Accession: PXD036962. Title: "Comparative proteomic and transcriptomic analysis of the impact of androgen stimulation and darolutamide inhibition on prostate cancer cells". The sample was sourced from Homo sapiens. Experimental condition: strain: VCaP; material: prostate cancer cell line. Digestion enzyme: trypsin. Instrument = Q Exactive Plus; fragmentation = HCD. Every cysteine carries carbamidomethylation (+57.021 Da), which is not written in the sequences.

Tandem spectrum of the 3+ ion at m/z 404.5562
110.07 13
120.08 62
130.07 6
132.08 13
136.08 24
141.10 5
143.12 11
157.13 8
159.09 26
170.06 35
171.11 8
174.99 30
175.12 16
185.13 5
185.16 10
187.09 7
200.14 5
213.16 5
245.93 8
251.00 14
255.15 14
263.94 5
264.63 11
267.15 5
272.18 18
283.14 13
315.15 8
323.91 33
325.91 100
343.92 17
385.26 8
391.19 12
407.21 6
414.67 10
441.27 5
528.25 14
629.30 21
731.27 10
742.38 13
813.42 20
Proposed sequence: WIVALTHSER (confident)
Mods: none; Chemical formula: C55H86N16O15; Precursor mass error: +0.8 ppm; Matched intensity: 27%; Backbone bonds with an ion: 6 of 9; Source protein: Rho guanine nucleotide exchange factor 16 (ARHGEF16, Q5VV41)
Fragment ions: imm W = 159.09, y5 = 629.30, y7 = 813.42, a2 = 272.18, y1 = 175.12, y4 = 528.25, imm H = 110.07, y6 = 742.38, y3 = 391.19, y4++ = 264.63, y5++ = 315.15, y7++ = 407.21